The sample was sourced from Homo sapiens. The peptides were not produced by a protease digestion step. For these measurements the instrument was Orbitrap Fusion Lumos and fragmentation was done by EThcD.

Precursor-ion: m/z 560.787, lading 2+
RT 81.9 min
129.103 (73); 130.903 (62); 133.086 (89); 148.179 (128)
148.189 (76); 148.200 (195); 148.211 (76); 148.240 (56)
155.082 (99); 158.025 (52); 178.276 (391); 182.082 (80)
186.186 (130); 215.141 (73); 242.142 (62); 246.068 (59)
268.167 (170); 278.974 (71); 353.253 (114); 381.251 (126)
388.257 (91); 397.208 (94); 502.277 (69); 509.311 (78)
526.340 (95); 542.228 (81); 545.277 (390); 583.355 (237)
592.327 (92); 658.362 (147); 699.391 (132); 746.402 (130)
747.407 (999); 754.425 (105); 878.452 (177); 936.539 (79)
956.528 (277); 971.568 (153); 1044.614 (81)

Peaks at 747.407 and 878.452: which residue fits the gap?
The interval measures 131.045 and matches methionine (M), residue mass 131.040.

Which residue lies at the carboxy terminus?
The residue is tyrosine (Y).

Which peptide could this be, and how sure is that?
#1 EIMPGLIQGY, 99%

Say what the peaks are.
182.082,y1
215.141,a2
268.167,PGL internal
381.251,PGLI internal
509.311,PGLIQ internal
545.277,c5
658.362,c6
747.407,y7
754.425,b7
878.452,y8
956.528,c9